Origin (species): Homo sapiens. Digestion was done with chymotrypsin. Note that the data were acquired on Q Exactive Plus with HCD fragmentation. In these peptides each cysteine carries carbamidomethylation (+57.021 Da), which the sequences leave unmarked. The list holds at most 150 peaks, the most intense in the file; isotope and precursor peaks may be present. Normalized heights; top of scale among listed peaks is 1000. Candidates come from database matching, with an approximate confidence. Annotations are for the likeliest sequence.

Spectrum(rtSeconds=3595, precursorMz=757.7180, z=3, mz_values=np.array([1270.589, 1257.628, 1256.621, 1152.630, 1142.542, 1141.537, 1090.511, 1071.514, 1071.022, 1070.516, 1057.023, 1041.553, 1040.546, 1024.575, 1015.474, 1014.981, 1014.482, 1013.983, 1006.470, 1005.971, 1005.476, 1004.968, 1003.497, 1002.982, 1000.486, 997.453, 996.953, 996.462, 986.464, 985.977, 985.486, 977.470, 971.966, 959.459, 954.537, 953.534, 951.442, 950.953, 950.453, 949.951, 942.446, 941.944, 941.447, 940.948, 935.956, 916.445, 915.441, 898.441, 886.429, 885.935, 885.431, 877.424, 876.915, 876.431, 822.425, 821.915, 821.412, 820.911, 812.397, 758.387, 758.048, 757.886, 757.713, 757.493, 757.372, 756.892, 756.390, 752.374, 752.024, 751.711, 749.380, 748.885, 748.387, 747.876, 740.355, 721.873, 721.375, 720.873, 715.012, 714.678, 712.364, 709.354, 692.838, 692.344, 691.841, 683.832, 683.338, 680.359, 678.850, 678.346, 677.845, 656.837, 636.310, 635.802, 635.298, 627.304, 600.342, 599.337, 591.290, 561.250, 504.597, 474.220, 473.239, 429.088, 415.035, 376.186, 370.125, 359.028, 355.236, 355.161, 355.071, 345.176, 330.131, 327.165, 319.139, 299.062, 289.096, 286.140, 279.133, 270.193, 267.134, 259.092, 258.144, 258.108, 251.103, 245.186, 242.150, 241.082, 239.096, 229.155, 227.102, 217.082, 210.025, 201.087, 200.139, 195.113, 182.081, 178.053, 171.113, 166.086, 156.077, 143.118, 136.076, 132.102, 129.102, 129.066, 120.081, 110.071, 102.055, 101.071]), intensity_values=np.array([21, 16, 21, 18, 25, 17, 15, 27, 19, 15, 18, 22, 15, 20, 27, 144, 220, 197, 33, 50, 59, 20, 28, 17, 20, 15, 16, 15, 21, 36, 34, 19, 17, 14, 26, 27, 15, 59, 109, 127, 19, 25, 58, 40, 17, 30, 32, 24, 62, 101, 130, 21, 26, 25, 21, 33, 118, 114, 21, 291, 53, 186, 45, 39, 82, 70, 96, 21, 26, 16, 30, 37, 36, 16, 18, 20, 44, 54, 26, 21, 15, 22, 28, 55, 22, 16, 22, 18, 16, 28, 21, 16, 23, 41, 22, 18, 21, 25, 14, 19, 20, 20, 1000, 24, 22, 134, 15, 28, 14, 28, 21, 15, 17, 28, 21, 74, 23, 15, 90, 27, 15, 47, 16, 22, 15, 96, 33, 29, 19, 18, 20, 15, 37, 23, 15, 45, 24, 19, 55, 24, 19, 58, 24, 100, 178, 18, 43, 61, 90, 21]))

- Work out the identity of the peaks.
  101.07 → imm Q
102.06 → imm E
132.10 → y1
242.15 → int(AGL)
245.19 → y2
258.11 → int(EAG)
270.19 → b2
330.13 → int(AEE)
355.24 → y4-H2O
656.84 → b10++
712.36 → b11-NH3++
720.87 → b11++
721.38 → b11++ iso1
721.87 → b11++ iso2
747.88 → b12-NH3++
751.71 → prec-H2O+++
757.71 → prec+++
758.05 → prec+++ iso1
812.40 → b13-NH3++
820.91 → b13++
821.41 → b13++ iso1
821.92 → b13++ iso2
876.43 → b14-H2O++
876.92 → b14-NH3++
877.42 → b14-NH3++ iso1
885.43 → b14++
885.94 → b14++ iso1
886.43 → b14++ iso2
940.95 → b15-H2O++
941.45 → y9-H2O
942.45 → y9-H2O iso1
949.95 → b15++
950.45 → b15++ iso1
950.95 → b15++ iso2
959.46 → y9
985.49 → b16++
1004.97 → b17-H2O++
1005.48 → b17-NH3++
1005.97 → b17-NH3++ iso1
1006.47 → b17-NH3++ iso2
1013.98 → b17++
1014.48 → b17++ iso1
1014.98 → b17++ iso2
1015.47 → b17++ iso3
1024.58 → b8
1070.52 → b18++
1071.02 → b18++ iso1
1152.63 → b9

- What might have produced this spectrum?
    LRQKEQLQQCQAEEEAGLL (confidence 99%)

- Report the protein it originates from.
  Serine/threonine-protein kinase TAO2 (TAOK2, Q9UL54), residues 614 to 632.

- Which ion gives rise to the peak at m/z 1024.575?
  mz=1024.575; ion=b8; description=the first 8 residues (LRQKEQLQ), charge 1+

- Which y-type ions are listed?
  y1, y2 and y9.